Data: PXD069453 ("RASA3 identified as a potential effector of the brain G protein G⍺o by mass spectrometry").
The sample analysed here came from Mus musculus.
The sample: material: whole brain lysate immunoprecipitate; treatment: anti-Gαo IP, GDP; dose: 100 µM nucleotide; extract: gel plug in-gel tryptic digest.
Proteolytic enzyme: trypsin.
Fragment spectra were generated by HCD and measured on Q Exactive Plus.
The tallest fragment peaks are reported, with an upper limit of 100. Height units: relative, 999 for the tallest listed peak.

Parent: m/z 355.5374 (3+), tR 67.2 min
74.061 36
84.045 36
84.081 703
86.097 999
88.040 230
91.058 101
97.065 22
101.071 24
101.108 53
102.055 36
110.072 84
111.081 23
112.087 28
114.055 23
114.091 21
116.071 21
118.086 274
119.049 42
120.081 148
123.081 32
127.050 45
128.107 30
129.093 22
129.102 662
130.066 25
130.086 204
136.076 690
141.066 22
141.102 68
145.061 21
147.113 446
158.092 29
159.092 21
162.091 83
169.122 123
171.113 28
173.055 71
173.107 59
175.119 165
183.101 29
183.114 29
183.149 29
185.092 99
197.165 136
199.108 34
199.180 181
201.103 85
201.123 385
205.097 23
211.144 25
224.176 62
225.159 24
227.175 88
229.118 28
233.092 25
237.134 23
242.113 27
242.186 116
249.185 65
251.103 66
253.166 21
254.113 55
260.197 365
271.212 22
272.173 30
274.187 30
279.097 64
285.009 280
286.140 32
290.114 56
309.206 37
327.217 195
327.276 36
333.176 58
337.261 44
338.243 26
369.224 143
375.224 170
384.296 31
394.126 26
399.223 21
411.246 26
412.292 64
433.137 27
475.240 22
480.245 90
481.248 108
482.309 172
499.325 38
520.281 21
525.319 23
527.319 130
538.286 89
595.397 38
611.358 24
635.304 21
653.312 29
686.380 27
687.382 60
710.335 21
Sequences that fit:
* KILGDYDIK (prob. 0.99)
Mods: none | Precursor mass error: -0.9 ppm | Matched intensity: 53% | Bonds covered: 7 of 8 | From protein: Synapsin-2 (Syn2, Q64332) | Taxon: Mus musculus | Measured neutral mass: 1063.590 Da | Order taken from the database: K1-I2
Peak assignments: y1 2+ 74.061 | imm. K-NH3 84.081 | imm. L/I 86.097 | imm. D 88.040 | a1 101.108 | y1-H2O 129.102 | y1-NH3 130.086 | imm. Y 136.076 | y1 147.113 | b2-H2O 224.176 | b2-NH3 225.159 | b2 242.186 | y2 260.197 | internal LGD 286.140 | a3 327.276 | b3-H2O 337.261 | b3-NH3 338.243 | y3 375.224 | a4 384.296 | internal DYD 394.126 | internal ILGD 399.223 | b4 412.292 | a5 499.325 | y4-H2O 520.281 | b5 527.319 | y4 538.286 | y5-H2O 635.304 | y5 653.312 | y6 710.335